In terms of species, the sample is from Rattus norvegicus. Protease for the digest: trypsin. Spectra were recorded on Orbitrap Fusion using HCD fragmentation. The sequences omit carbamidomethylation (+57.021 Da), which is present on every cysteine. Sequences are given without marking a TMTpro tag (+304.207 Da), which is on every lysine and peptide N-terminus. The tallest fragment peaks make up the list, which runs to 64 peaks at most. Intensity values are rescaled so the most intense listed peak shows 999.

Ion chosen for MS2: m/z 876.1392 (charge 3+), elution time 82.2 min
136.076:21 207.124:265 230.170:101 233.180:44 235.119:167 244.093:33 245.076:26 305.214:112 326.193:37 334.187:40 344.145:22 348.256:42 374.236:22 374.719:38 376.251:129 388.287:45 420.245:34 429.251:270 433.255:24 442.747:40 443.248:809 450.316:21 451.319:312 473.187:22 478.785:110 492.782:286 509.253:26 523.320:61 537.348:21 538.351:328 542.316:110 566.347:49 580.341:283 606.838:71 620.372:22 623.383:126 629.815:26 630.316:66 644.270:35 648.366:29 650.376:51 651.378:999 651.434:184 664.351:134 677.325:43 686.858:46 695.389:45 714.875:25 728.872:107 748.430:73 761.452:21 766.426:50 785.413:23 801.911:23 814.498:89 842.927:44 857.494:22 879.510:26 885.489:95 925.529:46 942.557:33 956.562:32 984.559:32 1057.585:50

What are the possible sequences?
  AFGAPHVVEDEIDQYLSK - secure

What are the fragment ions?
451.319 = y1 +K, 538.351 = y2 +S, 651.434 = y3 +L, 814.498 = y4 +Y, 942.557 = y5 +Q, 1057.585 = y6 +D, 376.251 = b1 +A, 523.320 = b2 +F, 580.341 = b3 +G, 651.378 = b4 +A, 748.430 = b5 +P, 885.489 = b6 +H, 443.248 = b6++, 984.559 = b7 +V, 492.782 = b7++, 542.316 = b8++ +V, 606.838 = b9++ +E, 664.351 = b10++ +D, 728.872 = b11++ +E, 785.413 = b12++ +I, 842.927 = b13++ +D, 925.529 = y5-NH3, 348.256 = a1, 623.383 = a4, 857.494 = a6, 956.562 = a7, 207.124 = int. PH-CO, 235.119 = int. PH, 244.093 = int. DQ, 245.076 = int. ED, 334.187 = int. PHV, 344.145 = int. VED, 433.255 = int. PHVV, 473.187 = int. VEDE, 677.325 = int. PHVVED, 136.076 = imm Y, 305.214 = cleaved tag

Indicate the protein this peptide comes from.
Nuclear protein localization protein 4 homolog (Nploc4, Q9ES54), residues 99 to 116.